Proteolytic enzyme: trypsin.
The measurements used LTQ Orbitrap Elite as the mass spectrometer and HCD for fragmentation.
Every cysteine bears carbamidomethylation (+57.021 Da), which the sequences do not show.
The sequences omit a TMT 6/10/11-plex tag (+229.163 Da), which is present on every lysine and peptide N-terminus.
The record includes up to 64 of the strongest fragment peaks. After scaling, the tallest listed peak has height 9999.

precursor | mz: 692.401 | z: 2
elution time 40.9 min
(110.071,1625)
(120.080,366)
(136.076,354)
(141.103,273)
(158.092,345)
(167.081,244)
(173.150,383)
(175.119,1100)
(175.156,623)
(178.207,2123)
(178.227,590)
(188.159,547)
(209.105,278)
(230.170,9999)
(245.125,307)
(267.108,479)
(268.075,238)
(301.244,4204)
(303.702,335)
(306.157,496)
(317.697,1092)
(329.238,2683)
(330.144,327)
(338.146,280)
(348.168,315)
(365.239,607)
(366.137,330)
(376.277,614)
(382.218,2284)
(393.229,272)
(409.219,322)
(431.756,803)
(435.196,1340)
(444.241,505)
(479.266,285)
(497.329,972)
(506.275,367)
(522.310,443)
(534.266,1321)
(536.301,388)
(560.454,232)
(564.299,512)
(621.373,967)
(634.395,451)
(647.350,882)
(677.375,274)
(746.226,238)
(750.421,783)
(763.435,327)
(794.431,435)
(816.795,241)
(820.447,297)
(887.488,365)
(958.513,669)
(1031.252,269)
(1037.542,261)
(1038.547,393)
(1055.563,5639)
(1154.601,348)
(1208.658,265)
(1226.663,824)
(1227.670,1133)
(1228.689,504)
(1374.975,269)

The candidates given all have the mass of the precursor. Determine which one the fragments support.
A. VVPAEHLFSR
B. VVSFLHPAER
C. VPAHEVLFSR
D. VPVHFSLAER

Answer: C
The b and y ions that match come to 6 for A, 3 for B, 15 for C and 4 for D.

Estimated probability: 99%
Annotated peaks:
* 230.170 = intact tag
* 1055.563 = y9
* 301.244 = a1
* 329.238 = b1
* 382.218 = b5²⁺
* 110.071 = Imm-H
* 534.266 = internal PAHEV
* 175.119 = y1
* 497.329 = b3
* 621.373 = y5
* 647.350 = internal PAHEVL
* 431.756 = b6²⁺
* 750.421 = y6
* 958.513 = y8
* 444.241 = y7²⁺
* 306.157 = internal PAH
* 267.108 = internal HE
* 634.395 = b4
* 522.310 = y4
* 1038.547 = y9-NH3
* 120.080 = Imm-F
* 887.488 = y7
* 158.092 = y1-NH3
* 763.435 = b5
* 409.219 = y3
* 245.125 = y2-NH3
* 479.266 = internal HEVL
* 338.146 = internal AHE
* 209.105 = internal AH
* 1037.542 = y9-H2O